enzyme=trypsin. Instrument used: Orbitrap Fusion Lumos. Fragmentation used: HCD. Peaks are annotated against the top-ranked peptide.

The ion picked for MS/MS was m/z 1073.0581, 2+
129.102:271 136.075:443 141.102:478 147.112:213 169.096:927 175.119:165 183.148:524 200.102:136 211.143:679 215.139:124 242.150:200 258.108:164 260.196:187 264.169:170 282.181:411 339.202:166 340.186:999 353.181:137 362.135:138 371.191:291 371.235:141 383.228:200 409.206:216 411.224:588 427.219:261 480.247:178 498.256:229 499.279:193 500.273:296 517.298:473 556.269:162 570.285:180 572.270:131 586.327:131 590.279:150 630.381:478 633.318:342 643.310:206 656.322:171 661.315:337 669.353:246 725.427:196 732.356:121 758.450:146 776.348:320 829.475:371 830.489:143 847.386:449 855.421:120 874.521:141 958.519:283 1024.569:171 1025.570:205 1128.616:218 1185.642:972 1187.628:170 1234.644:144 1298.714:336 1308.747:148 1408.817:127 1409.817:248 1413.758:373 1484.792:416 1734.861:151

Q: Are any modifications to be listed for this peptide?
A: No.

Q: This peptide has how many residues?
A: It contains 20 residues.

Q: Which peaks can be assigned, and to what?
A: y(1) 147.112; y(2) 260.196; y(4) 517.298; y(5) 630.381; y(7) 829.475; y(8) 958.519; y(10) 1128.616; y(11) 1185.642; y(12) 1298.714; y(13) 1413.758; y(14) 1484.792; b(2) 169.096; b(3) 282.181; b(4) 411.224; b(5) 498.256; b(6) 661.315; b(7) 732.356; b(8) 847.386; y(1)-H2O 129.102; y(4)-H2O 499.279; y(4)-NH3 500.273; b(3)-H2O 264.169; b(5)-H2O 480.247; b(6)-H2O 643.310; a(2) 141.102; a(4) 383.228; internal PL-CO 183.148; internal AQ 200.102; internal PL 211.143; internal QI 242.150; internal QE 258.108; internal PLE 340.186; internal IQE-H2O 353.181; internal IQE 371.191; internal PLES 427.219; internal PLESY 590.279; immonium Y 136.075

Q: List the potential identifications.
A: APLESYADIGGLEAQIQEIK (almost certain, 99%)

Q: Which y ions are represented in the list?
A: y1, y2, y4, y5, y7, y8, y10, y11, y12, y13 and y14.

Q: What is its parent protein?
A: 26S proteasome regulatory subunit 4 homolog A (RPT2A, Q9SZD4), residues 182 to 201 (other genes whose proteins hold it: 3).